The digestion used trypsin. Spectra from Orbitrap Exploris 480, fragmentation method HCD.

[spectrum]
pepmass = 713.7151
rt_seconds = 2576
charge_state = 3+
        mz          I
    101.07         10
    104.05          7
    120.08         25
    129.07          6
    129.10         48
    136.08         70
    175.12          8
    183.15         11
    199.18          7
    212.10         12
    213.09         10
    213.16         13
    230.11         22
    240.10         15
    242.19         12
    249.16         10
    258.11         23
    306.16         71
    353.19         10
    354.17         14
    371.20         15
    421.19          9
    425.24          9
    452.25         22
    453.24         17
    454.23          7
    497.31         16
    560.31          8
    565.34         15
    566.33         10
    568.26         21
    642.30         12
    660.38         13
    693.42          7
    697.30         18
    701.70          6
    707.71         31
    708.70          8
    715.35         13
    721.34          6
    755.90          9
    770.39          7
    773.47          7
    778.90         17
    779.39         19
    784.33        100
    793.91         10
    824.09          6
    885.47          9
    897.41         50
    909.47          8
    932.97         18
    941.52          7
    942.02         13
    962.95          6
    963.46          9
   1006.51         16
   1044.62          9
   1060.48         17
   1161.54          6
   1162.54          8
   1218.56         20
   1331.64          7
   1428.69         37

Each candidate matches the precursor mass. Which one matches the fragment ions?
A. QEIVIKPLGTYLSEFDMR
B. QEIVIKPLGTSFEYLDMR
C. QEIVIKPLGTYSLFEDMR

A, sequence QEIVIKPLGTYLSEFDMR. How many b and y ions match? 16 for A, 12 for B and 14 for C.

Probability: 99%
Assignments: y1 at 175.12; y2 at 306.16; y3 at 421.19; y4 at 568.26; y5 at 697.30; y6 at 784.33; y7 at 897.41; y8 at 1060.48; y9 at 1161.54; y10 at 1218.56; y11 at 1331.64; y12 at 1428.69; y13++ at 778.90; y16++ at 941.52; b2 at 258.11; b3 at 371.20; y13-NH3++ at 770.39; b2-H2O at 240.10; b3-H2O at 353.19; b3-NH3 at 354.17; b4-NH3 at 453.24; b5-H2O at 565.34; b5-NH3 at 566.33; a1 at 101.07; a2 at 230.11; prec-H2O+++ at 707.71; internal IV at 213.16; internal IK at 242.19; imm(M) at 104.05; imm(F) at 120.08; imm(Y) at 136.08; y13++ M+1 at 779.39; y16++ M+1 at 942.02; y9 M+1 at 1162.54